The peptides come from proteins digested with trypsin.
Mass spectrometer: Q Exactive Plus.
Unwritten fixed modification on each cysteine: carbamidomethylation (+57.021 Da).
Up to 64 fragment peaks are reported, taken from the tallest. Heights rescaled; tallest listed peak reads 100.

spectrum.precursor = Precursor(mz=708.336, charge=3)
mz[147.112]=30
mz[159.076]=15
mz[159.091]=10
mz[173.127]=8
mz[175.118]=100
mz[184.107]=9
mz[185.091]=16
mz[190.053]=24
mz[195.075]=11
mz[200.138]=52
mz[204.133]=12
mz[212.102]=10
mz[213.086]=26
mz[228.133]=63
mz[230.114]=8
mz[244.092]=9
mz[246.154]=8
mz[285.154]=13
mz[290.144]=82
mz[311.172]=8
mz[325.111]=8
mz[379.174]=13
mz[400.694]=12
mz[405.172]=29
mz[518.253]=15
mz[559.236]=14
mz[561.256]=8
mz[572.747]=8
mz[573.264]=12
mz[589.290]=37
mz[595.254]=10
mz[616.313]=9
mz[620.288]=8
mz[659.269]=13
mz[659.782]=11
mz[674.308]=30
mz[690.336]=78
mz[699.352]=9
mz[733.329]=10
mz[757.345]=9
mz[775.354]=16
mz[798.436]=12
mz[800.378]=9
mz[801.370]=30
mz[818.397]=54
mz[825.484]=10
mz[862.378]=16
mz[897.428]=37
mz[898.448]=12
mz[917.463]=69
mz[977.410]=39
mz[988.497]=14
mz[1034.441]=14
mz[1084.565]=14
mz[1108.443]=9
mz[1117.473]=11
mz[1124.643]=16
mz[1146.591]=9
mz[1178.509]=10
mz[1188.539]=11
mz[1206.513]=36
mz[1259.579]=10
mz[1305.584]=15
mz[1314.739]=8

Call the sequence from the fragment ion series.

From precursor m/z 708.336 and charge 3+, the neutral mass comes to 2121.986 Da.

y ladder from the C-terminus, baseline water + proton = 19.018:
y1 175.118: +156.100 = R
y2 290.144: +115.026 = D
y3 405.172: +115.028 = D
y4 518.253: +113.081 = L/I
y5 589.290: +71.037 = A
y6 690.336: +101.046 = T
y7 818.397: +128.061 = Q
y8 917.463: +99.066 = V
y9 988.497: +71.034 = A
From the end of the y ladder to the whole peptide (MH+): 1134.50 = a gap, not read here

b ladder (N-terminus first), start = proton (1.007):
b? 573.264: +572.257 = a gap, not read here
b? 674.308: +101.044 = T
b? 775.354: +101.046 = T
b? 862.378: +87.024 = S
b? 977.410: +115.032 = D
b? 1034.441: +57.031 = G
b? 1206.513: +172.072 = a mass that would fit A + T
b? 1305.584: +99.071 = V

The complement of y 988.497 lies 101.06 from b 1034.441: T

Partial sequence: (572.257 Da)TTSDGTAVQTALDDR. Leu and Ile weigh the same, so both are written L.

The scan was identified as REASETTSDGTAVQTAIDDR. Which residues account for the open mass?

The gap of 572.257 is REASE, calculated 572.255.
Peptide mass: 2121.977 Da (calculated).

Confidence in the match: confident
Annotation:
175.12,y1
290.14,y2
405.17,y3
518.25,y4
589.29,y5
690.34,y6
818.40,y7
917.46,y8
988.50,y9
573.26,b5
674.31,b6
775.35,b7
862.38,b8
977.41,b9
1034.44,b10
1206.51,b12
1305.58,b13
800.38,y7-18
801.37,y7-17
400.69,y7-18^2+
757.35,b7-18
379.17,b7-18^2+
1117.47,b11-18
559.24,b11-18^2+
595.25,b12-17^2+
159.08,internal AS
200.14,internal VQ-28
212.10,internal QT-18
228.13,internal VQ
230.11,internal QT